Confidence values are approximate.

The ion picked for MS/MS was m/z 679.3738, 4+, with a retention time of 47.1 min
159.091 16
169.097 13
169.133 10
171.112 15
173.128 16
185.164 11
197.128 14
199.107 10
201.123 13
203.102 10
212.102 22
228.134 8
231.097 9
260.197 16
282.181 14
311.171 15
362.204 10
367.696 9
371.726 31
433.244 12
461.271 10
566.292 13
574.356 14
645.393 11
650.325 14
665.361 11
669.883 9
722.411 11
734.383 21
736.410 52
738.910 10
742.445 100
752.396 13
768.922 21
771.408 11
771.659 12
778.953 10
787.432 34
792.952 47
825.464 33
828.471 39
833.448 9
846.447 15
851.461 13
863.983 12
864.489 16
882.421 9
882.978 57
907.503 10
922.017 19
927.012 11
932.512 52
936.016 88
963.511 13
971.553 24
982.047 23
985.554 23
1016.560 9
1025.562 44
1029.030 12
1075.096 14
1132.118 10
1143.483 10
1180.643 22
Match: [Carbamidomethyl]-VPTPNVSVVDLTVRLGKGASYDEIK, probability 40%; another sequence or form, probability 60%
Observed mass: 2713.466 Da
Matched peaks: y2 260.197, int(PNV) 311.171, b5 566.292, b6 665.361, b7-H2O 734.383, b7 752.396, y14^2 768.922, y22^3 787.432, y15^2 825.464, b8-H2O 833.448, b8 851.461, y8 882.421, y16^2 882.978, y17^2 932.512, y18^2 982.047, y19-H2O^2 1016.560, y19^2 1025.562, y20^2 1075.096, y21^2 1132.118

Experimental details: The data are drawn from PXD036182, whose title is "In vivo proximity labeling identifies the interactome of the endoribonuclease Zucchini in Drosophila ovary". The sample is from Drosophila melanogaster. The sample: material: ovary; genotype: transgenic Zucchini-TurboID; treatment: bait: Zucchini-TurboID; extract: streptavidin-enriched biotinylated peptides. Digest: trypsin. The instrument was Orbitrap Eclipse, and the fragmentation method was HCD.